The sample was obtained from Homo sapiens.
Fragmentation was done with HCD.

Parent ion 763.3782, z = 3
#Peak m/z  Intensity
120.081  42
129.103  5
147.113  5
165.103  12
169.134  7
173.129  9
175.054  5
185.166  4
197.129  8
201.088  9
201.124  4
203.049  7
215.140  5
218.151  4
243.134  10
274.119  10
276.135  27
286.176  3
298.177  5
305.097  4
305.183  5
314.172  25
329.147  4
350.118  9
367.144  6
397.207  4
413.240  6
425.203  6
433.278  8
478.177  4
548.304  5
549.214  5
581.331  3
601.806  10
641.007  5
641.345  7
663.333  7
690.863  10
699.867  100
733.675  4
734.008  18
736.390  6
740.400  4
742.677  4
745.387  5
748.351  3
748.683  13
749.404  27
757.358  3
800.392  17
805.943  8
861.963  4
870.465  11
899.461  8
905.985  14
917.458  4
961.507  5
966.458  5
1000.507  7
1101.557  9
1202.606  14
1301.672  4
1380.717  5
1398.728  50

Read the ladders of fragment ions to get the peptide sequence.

Precursor neutral mass is 2287.113 Da (m/z 763.3782, charge state 3+).

The y ions, taken from the C-terminus, build up from water plus a proton (19.018):
y1 147.113: +128.095 = K
y3 305.183: +158.070 = a gap that fits A + S, or G + T (order open)
y4 433.278: +128.095 = K
y5 548.304: +115.026 = D
y6 663.333: +115.029 = D
y7 800.392: +137.059 = H
y8 899.461: +99.069 = V
y9 1000.507: +101.046 = T
y10 1101.557: +101.050 = T
y11 1202.606: +101.049 = T
y12 1301.672: +99.066 = V
y13 1398.728: +97.056 = P
From the last y ion up to MH+: 889.39 = an unassigned stretch

b series, read from the N-terminus, starting from a proton (1.007):
b(n) 203.049: +202.042 = a gap that fits D + S (order open)
b(n) 350.118: +147.069 = F
b(n) 478.177: +128.059 = Q
b(n) 549.214: +71.037 = A

Between the cleavages of b 549.214 and y 1398.728, by the precursor mass: 341.19 = an unassigned stretch

These singly charged ions give only part of the sequence: [202.042 Da]FQA[341.19 Da]PVTTTVHDDK[158.070 Da]K.

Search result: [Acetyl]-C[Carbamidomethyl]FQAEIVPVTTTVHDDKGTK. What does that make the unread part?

Gap 202.042 -> [Acetyl]-C[Carbamidomethyl] (202.041)
Gap 341.19 -> EIV (341.195)
Gap 158.070 -> GT (158.069)
Peptide mass: 2287.115 Da (calculated).

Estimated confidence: 99%
Annotation: 147.113: y1, 305.183: y3, 433.278: y4, 548.304: y5, 663.333: y6, 800.392: y7, 899.461: y8, 1000.507: y9, 1101.557: y10, 1202.606: y11, 601.806: y11²⁺, 1301.672: y12, 1398.728: y13, 699.867: y13²⁺, 749.404: y14²⁺, 805.943: y15²⁺, 870.465: y16²⁺, 905.985: y17²⁺, 203.049: b1, 350.118: b2, 478.177: b3, 549.214: b4, 129.103: y1-H2O, 1380.717: y13-H2O, 690.863: y13-H2O²⁺, 740.400: y14-H2O²⁺, 961.507: y18-NH3²⁺, 175.054: a1, 169.134: int. VP-CO, 173.129: int. VT-CO, 197.129: int. VP, 201.088: int. AE, 201.124: int. VT, 215.140: int. EI-CO, 243.134: int. EI, 276.135: int. FQ, 298.177: int. PVT, 314.172: int. AEI, 329.147: int. QAE, 413.240: int. AEIV, 120.081: immonium F